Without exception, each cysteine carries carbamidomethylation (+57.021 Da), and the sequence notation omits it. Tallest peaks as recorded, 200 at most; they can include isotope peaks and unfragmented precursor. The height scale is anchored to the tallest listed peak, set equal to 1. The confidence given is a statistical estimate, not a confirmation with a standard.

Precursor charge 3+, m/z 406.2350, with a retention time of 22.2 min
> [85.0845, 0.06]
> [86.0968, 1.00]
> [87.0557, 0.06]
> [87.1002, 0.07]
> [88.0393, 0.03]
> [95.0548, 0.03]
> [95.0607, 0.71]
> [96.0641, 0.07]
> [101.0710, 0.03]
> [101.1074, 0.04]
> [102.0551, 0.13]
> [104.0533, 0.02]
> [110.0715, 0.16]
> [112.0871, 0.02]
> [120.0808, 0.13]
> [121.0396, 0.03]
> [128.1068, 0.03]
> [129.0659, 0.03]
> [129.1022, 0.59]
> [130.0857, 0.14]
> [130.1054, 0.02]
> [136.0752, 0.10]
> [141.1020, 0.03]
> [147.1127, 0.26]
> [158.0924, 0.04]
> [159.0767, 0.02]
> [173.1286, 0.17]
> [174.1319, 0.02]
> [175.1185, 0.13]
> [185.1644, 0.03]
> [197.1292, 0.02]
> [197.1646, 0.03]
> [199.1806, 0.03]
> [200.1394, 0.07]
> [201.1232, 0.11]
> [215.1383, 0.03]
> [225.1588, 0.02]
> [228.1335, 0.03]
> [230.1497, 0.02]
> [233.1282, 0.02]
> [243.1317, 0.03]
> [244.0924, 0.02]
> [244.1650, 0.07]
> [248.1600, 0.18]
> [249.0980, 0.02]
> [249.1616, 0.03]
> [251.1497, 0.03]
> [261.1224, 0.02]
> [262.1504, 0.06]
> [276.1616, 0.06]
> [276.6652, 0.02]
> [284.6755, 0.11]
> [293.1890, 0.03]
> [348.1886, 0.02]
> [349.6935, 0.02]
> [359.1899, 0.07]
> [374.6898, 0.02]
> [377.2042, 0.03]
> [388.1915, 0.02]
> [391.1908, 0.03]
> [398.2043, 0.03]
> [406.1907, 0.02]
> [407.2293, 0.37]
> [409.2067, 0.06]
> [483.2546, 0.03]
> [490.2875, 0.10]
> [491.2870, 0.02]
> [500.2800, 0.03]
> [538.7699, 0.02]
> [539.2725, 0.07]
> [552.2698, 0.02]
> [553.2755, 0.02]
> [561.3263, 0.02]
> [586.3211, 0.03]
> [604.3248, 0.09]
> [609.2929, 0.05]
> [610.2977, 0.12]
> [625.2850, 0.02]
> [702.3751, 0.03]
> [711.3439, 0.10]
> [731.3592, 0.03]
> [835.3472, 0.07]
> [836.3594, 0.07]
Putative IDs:
1) KKDQINIETK	99%
Elemental formula: C52H93N15O18
Mass error: +0.7 ppm
Explained intensity: 46%
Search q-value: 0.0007
Protein's organism: Homo sapiens
Precursor neutral mass: 1215.683 Da
Labelled peaks: Imm-L/I 86.0968; Imm-N 87.0557; Imm-L/I iso1 87.1002; Imm-D 88.0393; Imm-Q 101.0710; a1 101.1074; Imm-E 102.0551; b2^2 129.1022; y1-NH3 130.0857; y1 147.1127; IN-CO internal 200.1394; IE-CO internal 215.1383; IN internal 228.1335; y2-H2O 230.1497; IE internal 243.1317; DQ internal 244.0924; y2 248.1600; y2 iso1 249.1616; y3-H2O 359.1899; y3 377.2042; b4-NH3 483.2546; y4 490.2875; y4 iso1 491.2870; b4 500.2800; y5-H2O 586.3211; y5 604.3248

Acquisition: Material from Homo sapiens was analysed. Recorded for this sample: strain: M9-ENL1; material: cell lysate; extract: neutravidin pull-down with biotinylated micheliolide probe. Digestion protease: trypsin. Tandem mass spectra were obtained on Q Exactive Plus by means of HCD fragmentation.